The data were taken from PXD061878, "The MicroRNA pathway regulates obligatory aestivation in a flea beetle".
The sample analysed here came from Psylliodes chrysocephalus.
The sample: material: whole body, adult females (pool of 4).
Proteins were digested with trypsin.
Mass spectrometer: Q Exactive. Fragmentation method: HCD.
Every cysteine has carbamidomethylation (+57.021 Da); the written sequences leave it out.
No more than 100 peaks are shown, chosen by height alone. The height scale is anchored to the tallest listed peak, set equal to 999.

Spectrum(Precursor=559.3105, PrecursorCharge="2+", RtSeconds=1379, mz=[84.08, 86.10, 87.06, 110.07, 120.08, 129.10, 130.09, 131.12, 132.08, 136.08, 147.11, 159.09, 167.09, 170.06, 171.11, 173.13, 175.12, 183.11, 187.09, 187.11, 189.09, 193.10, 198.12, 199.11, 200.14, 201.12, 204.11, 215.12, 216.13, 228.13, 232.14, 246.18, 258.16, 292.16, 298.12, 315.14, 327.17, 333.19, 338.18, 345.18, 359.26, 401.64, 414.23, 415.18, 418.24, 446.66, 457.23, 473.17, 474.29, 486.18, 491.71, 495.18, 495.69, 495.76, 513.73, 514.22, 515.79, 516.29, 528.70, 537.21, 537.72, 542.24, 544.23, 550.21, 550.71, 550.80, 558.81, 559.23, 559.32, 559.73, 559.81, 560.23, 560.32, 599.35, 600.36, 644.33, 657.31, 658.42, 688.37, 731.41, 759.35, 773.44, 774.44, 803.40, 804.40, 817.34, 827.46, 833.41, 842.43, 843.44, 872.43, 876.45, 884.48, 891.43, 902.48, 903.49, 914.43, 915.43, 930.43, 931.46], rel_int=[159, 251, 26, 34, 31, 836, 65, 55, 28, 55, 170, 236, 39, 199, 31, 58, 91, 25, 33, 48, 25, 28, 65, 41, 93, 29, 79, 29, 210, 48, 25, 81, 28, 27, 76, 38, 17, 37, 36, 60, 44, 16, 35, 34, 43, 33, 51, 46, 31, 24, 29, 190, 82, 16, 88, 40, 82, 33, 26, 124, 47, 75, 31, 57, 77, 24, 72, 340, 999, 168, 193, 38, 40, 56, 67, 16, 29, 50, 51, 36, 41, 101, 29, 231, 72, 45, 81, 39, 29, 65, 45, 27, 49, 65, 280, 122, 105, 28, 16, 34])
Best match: SKEDALDIVK
P(correct): 99%
Next best: none
Mods: none; Chemical formula: C48H84N12O18; Calculated monoisotopic mass: 1116.6027 Da; Error: +3.4 ppm; Source protein: Peptidyl-prolyl cis-trans isomerase (PSYICH_LOCUS1779, A0A9P0CI30); Location: 77-86; Organism: Psylliodes chrysocephalus
Peak labels: [(84.08, "immonium K-NH3"), (86.10, "immonium L/I"), (129.10, "y1-H2O"), (130.09, "y1-NH3"), (147.11, "y1"), (198.12, "b2-H2O"), (199.11, "b2-NH3"), (216.13, "b2"), (246.18, "y2"), (327.17, "b3-H2O"), (345.18, "b3"), (359.26, "y3"), (474.29, "y4"), (515.79, "y9^2"), (516.29, "y9^2 isotope"), (644.33, "b6"), (658.42, "y6"), (759.35, "b7"), (773.44, "y7"), (872.43, "b8"), (884.48, "y8-H2O"), (902.48, "y8"), (903.49, "y8 isotope")]